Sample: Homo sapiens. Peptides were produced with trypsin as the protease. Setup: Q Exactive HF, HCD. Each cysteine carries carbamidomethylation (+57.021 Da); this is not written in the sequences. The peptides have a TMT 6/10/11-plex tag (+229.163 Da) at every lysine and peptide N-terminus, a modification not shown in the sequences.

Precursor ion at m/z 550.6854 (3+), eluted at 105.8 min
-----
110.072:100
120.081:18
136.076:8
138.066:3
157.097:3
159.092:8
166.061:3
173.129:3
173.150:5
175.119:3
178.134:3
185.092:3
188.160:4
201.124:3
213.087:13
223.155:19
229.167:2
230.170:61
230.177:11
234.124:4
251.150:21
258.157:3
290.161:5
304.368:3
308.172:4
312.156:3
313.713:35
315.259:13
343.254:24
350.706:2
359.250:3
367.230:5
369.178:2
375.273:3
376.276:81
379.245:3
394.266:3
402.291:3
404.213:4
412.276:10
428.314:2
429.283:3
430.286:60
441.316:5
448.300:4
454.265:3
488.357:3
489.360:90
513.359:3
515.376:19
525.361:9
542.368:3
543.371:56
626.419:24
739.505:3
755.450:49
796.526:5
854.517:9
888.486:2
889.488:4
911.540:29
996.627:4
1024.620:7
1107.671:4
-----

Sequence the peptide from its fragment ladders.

A precursor at m/z 550.6854 with charge 3+ means a neutral mass of 1649.034 Da.

From the C-terminus, the y series, with water plus one proton (19.018) as its origin:
y1 376.276: +357.258 = K(+229.16)
y2 489.360: +113.084 = L/I
y3 626.419: +137.059 = H
y4 739.505: +113.086 = L/I
y5 796.526: +57.021 = G
y? 1107.671: +311.145 = an unresolved gap
What remains between the final y ion and the whole peptide (MH+)? 542.37 = an unresolved gap

Here is the b series, read from the N-terminus and starting from a proton (1.007):
b1 343.254: +342.247 = L/I with the terminal +229.16
b2 430.286: +87.032 = S
b3 543.371: +113.085 = L/I
b5 755.450: +212.079 = maybe D + P; order not shown
b6 854.517: +99.067 = V
b7 911.540: +57.023 = G
b8 1024.620: +113.080 = L/I
Interval from the last b ion to the full peptide (MH+ less H2O): 607.41 = an unresolved gap

The steps fix LSL[212.079 Da]VGLHLK, where a mass stands for residues that they leave open. L is written for L/I.

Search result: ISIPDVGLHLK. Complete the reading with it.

PD accounts for the 212.079 gap (calc. 212.080).
Total: 1649.028 Da calculated, 1649.034 Da from the precursor.

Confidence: 99%
Fragment assignments: 376.276: y1+, 489.360: y2+, 626.419: y3+, 313.713: y3++, 739.505: y4+, 796.526: y5+, 448.300: y6++, 1107.671: y8+, 343.254: b1+, 430.286: b2+, 543.371: b3+, 755.450: b5+, 854.517: b6+, 911.540: b7+, 1024.620: b8+, 359.250: y1-NH3+, 412.276: b2-H2O+, 525.361: b3-H2O+, 315.259: a1+, 402.291: a2+, 515.376: a3+, 996.627: a8+, 157.097: int VG, 173.129: int SI-CO, 185.092: int PD-CO, 201.124: int SI, 213.087: int PD, 223.155: int LH-CO, 251.150: int LH, 308.172: int GLH, 312.156: int PDV, 369.178: int PDVG, 110.072: imm H, 230.170: whole tag